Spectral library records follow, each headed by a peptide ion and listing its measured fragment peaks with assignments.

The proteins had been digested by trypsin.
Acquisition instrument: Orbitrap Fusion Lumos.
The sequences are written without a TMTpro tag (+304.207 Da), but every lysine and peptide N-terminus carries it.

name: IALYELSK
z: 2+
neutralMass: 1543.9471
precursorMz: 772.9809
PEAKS
[226.810,48]
[226.826,234]
[230.170,224]
[232.177,60]
[233.185,46]
[248.194,16]
[293.113,26] (internal YE)
[304.232,18]
[305.214,226] (tag ion)
[357.670,13]
[375.642,13]
[376.251,23]
[383.235,24]
[388.288,59]
[390.303,319] (a1+)
[406.197,29] (internal LYE)
[418.298,674] (b1+)
[451.319,276] (y1+)
[461.340,22] (a2+)
[475.322,27]
[477.234,38] (internal ALYE)
[488.333,25]
[489.335,552] (b2+)
[520.342,14] (y2-H2O+)
[538.352,407] (y2+)
[548.373,24]
[574.425,46] (a3+)
[602.420,479] (b3+)
[607.347,14]
[621.344,14]
[639.332,14]
[651.436,329] (y3+)
[651.506,11]
[716.463,32]
[737.491,68] (a4+)
[762.467,50] (y4-H2O+)
[763.971,50] (precursor-H2O++)
[765.483,297] (b4+)
[780.478,274] (y4+)
[784.406,22]
[823.474,29]
[824.482,91]
[832.961,14]
[852.487,19]
[866.528,55] (a5+)
[868.305,14]
[879.486,16]
[894.525,435] (b5+)
[943.541,323] (y5+)
[950.523,20]
[966.527,31]
[972.548,48]
[979.610,45] (a6+)
[1007.609,270] (b6+)
[1056.624,218] (y6+)
[1066.641,18] (a7+)
[1076.640,23] (b7-H2O+)
[1079.617,18]
[1080.624,21]
[1094.639,136] (b7+)
[1111.669,16]
[1112.656,35]
[1127.501,23]
[1127.661,381] (y7+)
[1154.655,22]
[1155.963,16]
[1160.675,36]
[1234.718,33]
[1240.752,88]
[1315.791,91]
[1372.810,75]
[1383.823,318]
[1385.817,384]
[1389.835,1000]
[1418.840,21]
[1472.240,16]
[1541.675,17]
Reliability: 99%

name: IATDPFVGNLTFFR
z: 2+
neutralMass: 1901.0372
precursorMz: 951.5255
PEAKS
[175.118,25] (y1+)
[226.812,17]
[226.828,40]
[230.170,31]
[305.160,16] (y2-NH3+)
[305.214,58] (tag ion)
[390.304,84] (a1+)
[401.735,26]
[418.298,173] (b1+)
[452.228,10] (y3-NH3+)
[469.255,12] (y3+)
[489.335,59] (b2+)
[515.259,13] (internal PFVGN)
[524.804,14]
[553.314,13]
[570.305,17] (y4+)
[590.385,29] (b3+)
[683.386,13] (y5+)
[687.401,13] (b4-H2O+)
[704.407,10]
[705.410,284] (b4+)
[780.401,17] (y6-NH3+)
[797.431,13] (y6+)
[854.449,43] (y7+)
[929.513,14]
[942.520,26] (precursor-H2O++)
[949.532,42] (b6+)
[953.516,20] (y8+)
[1048.599,23] (b7+)
[1105.619,13] (b8+)
[1153.615,21]
[1179.629,26] (y10-H2O+)
[1180.613,34] (y10-NH3+)
[1197.640,1000] (y10+)
[1219.665,13] (b9+)
[1312.667,25] (y11+)
[1413.718,45] (y12+)
[1484.752,105] (y13+)
[1597.834,16]
[1672.880,29]
[1729.904,29]
[1740.905,85]
[1742.908,75]
[1744.920,98]
[1746.926,251]
Reliability: 99%